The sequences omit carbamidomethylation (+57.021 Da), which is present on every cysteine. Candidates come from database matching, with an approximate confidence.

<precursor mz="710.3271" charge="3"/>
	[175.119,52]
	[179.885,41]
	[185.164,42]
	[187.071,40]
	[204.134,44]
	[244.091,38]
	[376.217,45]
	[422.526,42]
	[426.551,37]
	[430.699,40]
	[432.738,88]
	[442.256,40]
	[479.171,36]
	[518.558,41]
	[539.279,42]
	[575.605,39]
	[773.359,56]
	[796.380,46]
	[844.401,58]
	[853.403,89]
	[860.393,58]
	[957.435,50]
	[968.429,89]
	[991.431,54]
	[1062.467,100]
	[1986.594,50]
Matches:
#1 IMRGEADAM(+15.99)AVDGGEAYTAGK (prob. 65%)
#2 IM(+15.99)RGEADAMAVDGGEAYTAGK (prob. 35%)
The site of the modification is ambiguous.
Neutral mass: 2127.959 Da
Fragment annotation for the leading candidate: 1062.467: b10 | 968.429: y10 | 853.403: y9 | 844.401: b8 | 773.359: b7 | 991.431: b9 | 796.380: y8 | 376.217: y4 | 204.134: y2 | 539.279: y5 | 187.071: internal-GE | 244.091: internal-GGE

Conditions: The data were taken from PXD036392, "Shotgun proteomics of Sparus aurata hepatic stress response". The sample was taken from Sparus aurata. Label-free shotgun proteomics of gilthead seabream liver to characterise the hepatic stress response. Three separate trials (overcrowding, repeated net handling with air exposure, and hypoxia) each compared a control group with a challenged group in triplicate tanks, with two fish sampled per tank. Experimental condition: material: liver; trial: overcrowding; time: 54 days. Proteins were digested with trypsin. Instrument | Q Exactive.